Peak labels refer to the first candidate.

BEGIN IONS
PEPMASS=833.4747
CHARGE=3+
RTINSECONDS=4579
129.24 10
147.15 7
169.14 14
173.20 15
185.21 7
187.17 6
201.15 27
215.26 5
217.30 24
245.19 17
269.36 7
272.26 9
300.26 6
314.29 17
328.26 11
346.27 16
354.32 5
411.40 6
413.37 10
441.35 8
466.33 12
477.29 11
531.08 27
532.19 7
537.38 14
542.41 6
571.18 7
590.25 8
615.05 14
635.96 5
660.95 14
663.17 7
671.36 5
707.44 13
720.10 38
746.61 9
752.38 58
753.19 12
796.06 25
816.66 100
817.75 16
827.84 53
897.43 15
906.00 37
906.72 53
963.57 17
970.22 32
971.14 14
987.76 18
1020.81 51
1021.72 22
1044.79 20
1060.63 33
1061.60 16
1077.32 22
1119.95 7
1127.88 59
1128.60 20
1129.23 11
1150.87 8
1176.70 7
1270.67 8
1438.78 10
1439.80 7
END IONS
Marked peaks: y1 +K at 147.15; y5 at 477.29; y6 +L at 590.25; y8 +IL at 816.66; y9 +F at 963.57; y10 +P at 1060.63; y10²⁺ at 531.08; y12 +PL at 1270.67; y12²⁺ at 635.96; y17²⁺ at 906.00; y18²⁺ +K at 970.22; y19²⁺ +T at 1020.81; y20²⁺ +L at 1077.32; y21²⁺ +T at 1127.88; y21³⁺ at 752.38; y22³⁺ +M at 796.06; b2 +LM at 245.19; b3 +T at 346.27; b11²⁺ at 615.05; b13 +PL at 1438.78; b13²⁺ at 720.10; b22²⁺ at 1176.70; y1-H2O at 129.24; b3-H2O at 328.26; b4-H2O at 441.35; b5-H2O at 542.41; parent-H2O³⁺ at 827.84; y8+i at 817.75; y10+i at 1061.60; b13+i at 1439.80
Best candidate: LMTLTKPSREAPLPFILLGGSEK
Confidence: 99%
Molecular formula: C114H192N28O32S
Calculated mass: 2497.3978 Da
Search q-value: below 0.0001
Species: Mus musculus
Order not shown by the fragments: P7-A11, P12-L13, G19-E22

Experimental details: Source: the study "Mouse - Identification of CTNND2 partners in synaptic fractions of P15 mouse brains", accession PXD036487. Sample from Mus musculus. Sample conditions: strain: Swiss; material: brain synaptic membrane fraction; time: postnatal day 15. The digest was prepared with trypsin. Fragmentation was carried out by HCD, with Orbitrap Fusion as the instrument. Expect fragment mass errors of up to 0.5 m/z.